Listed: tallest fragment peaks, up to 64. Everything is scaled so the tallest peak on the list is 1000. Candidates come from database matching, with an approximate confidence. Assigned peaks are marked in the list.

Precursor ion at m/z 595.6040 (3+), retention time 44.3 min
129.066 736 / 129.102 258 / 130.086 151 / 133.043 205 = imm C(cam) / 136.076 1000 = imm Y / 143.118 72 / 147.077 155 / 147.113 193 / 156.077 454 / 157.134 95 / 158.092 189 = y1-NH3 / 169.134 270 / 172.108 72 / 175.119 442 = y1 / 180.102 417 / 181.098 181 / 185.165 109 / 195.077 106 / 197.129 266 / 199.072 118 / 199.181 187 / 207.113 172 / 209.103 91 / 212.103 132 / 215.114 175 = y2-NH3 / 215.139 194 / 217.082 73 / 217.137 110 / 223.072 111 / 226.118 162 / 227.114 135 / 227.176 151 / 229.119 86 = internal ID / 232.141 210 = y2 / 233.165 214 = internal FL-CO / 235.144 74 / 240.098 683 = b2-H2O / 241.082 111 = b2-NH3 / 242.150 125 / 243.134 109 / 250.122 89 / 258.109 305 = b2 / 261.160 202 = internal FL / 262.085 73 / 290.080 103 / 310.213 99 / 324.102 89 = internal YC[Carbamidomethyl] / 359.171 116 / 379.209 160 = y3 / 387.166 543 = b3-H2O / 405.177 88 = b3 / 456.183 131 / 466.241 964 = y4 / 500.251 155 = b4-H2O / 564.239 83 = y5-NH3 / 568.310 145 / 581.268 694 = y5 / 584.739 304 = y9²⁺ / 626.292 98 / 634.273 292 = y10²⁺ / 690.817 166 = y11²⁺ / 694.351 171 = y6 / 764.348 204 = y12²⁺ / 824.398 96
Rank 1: EQFLVYC[Carbamidomethyl]EIDSFGR + a sodium ion in place of a proton (+21.982 Da) (site open) (90%)
Precursor neutral mass: 1783.790 Da

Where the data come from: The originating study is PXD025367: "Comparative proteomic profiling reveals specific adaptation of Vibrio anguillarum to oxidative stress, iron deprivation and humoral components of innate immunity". The study examines how the fish pathogen Vibrio anguillarum adapts its proteome to conditions mimicking vibriosis: growth phase, oxidative stress, iron limitation and exposure to salmon serum (complement). Cell pellets and secretomes were profiled by label-free proteomics. Recorded for this sample: organism: Vibrio anguillarum. Enzymatic digestion was performed using trypsin. Data were collected with HCD fragmentation on Q Exactive.